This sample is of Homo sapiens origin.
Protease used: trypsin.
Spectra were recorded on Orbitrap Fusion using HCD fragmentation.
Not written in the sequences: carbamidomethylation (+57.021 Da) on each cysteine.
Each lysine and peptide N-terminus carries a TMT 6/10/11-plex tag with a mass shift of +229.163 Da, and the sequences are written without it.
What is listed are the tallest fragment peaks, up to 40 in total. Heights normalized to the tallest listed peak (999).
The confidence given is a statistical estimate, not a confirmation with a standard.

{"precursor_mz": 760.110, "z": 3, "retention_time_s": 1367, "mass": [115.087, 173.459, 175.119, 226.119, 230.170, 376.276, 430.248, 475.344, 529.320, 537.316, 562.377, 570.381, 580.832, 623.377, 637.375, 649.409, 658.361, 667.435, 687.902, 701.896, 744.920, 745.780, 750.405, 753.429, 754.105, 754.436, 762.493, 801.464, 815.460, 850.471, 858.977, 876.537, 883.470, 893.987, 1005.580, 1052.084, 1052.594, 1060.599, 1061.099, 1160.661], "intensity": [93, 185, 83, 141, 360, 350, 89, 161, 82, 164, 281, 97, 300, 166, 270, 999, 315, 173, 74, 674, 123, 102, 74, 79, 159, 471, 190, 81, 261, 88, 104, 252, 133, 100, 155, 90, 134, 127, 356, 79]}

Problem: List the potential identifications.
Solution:
* VKEEESLENISSVK (confident)

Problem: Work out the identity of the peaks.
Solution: y1 at 376.276; y2 at 475.344; y3 at 562.377; y4 at 649.409; y5 at 762.493; y6 at 876.537; y7 at 1005.580; b5 2+ at 537.316; b6 at 1160.661; b6 2+ at 580.832; b7 2+ at 637.375; b8 2+ at 701.896; b10 2+ at 815.460; b11 2+ at 858.977; b9-NH3 2+ at 750.405; b12-NH3 2+ at 893.987; precursor-H2O 3+ at 754.105; precursor-NH3 3+ at 754.436; intact tag at 230.170

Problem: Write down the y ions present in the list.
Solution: y1, y2, y3, y4, y5, y6 and y7.

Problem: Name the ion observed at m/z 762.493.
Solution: The peak at m/z 762.493 is y5: the last 5 residues (ISSVK), charge 1+.

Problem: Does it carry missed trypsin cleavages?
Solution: 1 missed: after K2.